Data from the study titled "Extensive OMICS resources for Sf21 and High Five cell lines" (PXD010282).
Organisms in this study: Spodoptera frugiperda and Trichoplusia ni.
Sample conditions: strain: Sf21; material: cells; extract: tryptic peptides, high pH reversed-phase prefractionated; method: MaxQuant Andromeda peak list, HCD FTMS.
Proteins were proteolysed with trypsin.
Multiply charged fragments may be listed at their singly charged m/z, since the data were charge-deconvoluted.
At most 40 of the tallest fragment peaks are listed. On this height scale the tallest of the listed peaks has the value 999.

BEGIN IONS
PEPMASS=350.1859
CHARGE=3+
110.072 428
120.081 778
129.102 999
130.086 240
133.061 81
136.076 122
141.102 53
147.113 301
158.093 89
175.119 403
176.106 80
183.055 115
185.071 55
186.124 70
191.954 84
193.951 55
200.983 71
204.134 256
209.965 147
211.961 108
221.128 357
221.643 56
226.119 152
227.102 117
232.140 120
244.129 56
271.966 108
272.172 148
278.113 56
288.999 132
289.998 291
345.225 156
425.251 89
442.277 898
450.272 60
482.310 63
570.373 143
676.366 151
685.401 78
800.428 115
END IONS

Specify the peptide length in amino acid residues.
9 residues.

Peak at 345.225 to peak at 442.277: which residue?
Measured gap 97.052 versus residue mass 97.053: a match to proline (P).

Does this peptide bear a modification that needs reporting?
No, none to report.

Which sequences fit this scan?
TFDDKPGLR
Estimated probability: 99%
Next best: none

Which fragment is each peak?
175.119 y1, 345.225 y3, 442.277 y4, 221.643 y4++, 570.373 y5, 685.401 y6, 800.428 y7, 158.093 y1-NH3, 425.251 y4-NH3, 221.128 a2, 244.129 int. DK, 120.081 Imm-F